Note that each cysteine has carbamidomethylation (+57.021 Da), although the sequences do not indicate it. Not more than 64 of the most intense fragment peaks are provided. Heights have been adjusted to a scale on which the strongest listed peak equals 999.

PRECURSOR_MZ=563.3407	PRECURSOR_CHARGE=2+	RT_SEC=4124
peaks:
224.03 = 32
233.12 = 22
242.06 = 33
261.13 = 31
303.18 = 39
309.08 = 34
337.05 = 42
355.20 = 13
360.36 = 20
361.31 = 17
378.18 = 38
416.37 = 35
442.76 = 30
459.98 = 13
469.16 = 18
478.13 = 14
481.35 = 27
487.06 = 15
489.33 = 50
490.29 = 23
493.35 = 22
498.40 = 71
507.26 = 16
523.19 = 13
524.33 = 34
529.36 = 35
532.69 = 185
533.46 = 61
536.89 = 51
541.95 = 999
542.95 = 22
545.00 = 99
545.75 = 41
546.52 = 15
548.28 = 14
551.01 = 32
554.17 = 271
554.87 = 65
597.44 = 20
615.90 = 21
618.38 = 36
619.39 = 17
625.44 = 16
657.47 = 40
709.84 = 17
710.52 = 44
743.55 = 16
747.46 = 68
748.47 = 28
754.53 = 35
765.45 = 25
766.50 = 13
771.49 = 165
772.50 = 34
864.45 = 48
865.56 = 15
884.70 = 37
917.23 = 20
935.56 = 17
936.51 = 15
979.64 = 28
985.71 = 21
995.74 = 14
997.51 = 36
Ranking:
* (carb)-PTINQLIRK | 0.85
Modified residues: carbamylation on the N-terminus; Elemental formula: C49H88N16O14; Calculated mass: 1124.6666 Da; Error: +0.2 ppm; From protein: Small ribosomal subunit protein uS12 (rpsL, P21472); Protein positions: 2-10; Observed mass: 1124.667 Da
Assignments:
303.18 y2
416.37 y3
529.36 y4
657.47 y5
771.49 y6
884.70 y7
985.71 y8
493.35 y8^2
242.06 b2
710.52 b6
979.64 b8
754.53 y6-NH3
224.03 b2-H2O
554.17 precursor-H2O^2
772.50 y6 13C

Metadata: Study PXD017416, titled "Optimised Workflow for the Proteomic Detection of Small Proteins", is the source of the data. Sample source (organism): Bacillus subtilis subsp. subtilis str. 168. Sample conditions: strain: 168 trp+; material: cells; extract: Lys-C digest; method: LTQ Orbitrap Elite, CID. Fragmentation by CID. Low-resolution MS/MS; allow 0.5 m/z on fragment masses.